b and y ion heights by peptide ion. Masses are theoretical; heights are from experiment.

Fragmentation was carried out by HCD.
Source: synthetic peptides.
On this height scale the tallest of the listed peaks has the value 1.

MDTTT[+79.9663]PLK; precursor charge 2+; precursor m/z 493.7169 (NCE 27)
147.113, 0.31 "y1"
247.075, 0.62 "b2"
260.197, 0.07 "y2"
348.122, 0.06 "b3"
357.250, 0.41 "y3"
639.311, 0.05 "y5"
740.359, 0.28 "y6"
855.386, 1.00 "y7"

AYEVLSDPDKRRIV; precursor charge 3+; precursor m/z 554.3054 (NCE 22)
235.108, 0.40 "b2"
336.237, 0.10 "y5^2"
364.150, 0.27 "b3"
442.277, 0.20 "y7^2"
463.219, 0.13 "b4"
499.791, 0.07 "y8^2"
543.307, 0.43 "y9^2"
576.303, 0.07 "b5"
599.849, 0.70 "y10^2"
649.383, 0.63 "y11^2"
713.904, 1.00 "y12^2"

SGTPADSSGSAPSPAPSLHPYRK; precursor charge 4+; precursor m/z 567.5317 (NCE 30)
145.061, 0.03 "b2"
147.113, 0.01 "y1"
246.108, 0.15 "b3"
282.169, 0.01 "y4^2"
350.698, 0.01 "y5^2"
389.221, 0.12 "y10^3"
407.240, 0.01 "y6^2"
414.198, 0.02 "b5"
450.582, 0.34 "y12^3"
474.261, 0.02 "y13^3"
499.283, 0.50 "y8^2"
529.225, 0.03 "b6"
534.801, 0.09 "y9^2"
563.330, 0.24 "y4"
583.327, 1.00 "y10^2"
616.257, 0.01 "b7"
626.844, 0.30 "y11^2"
674.673, 0.09 "y20^3"
675.370, 0.88 "y12^2"
700.389, 0.08 "y5"
703.289, 0.02 "b8"
710.888, 0.06 "y13^2"
754.404, 0.03 "y14^2"
760.311, 0.02 "b9"
782.915, 0.03 "y15^2"
813.473, 0.02 "y6"
826.431, 0.02 "y16^2"
847.343, 0.05 "b10"
869.947, 0.01 "y17^2"
900.505, 0.01 "y7"
918.380, 0.04 "b11"
927.461, 0.02 "y18^2"
997.558, 0.19 "y8"
1068.595, 0.02 "y9"
1165.648, 0.06 "y10"

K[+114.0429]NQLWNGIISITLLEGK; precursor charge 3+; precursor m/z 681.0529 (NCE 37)
147.113, 0.21 "y1"
204.134, 0.32 "y2"
333.177, 0.36 "y3"
357.188, 0.15 "b2"
446.261, 0.57 "y4"
449.730, 0.15 "b6^2"
478.241, 0.26 "b7^2"
485.247, 0.22 "b3"
559.345, 0.30 "y5"
598.331, 0.35 "b4"
660.393, 0.79 "y6"
773.477, 0.37 "y7"
784.410, 0.25 "b5"
860.509, 1.00 "y8"
898.453, 0.09 "b6"
955.474, 0.53 "b7"
973.593, 0.73 "y9"
1068.558, 0.20 "b8"
1143.698, 0.09 "y11"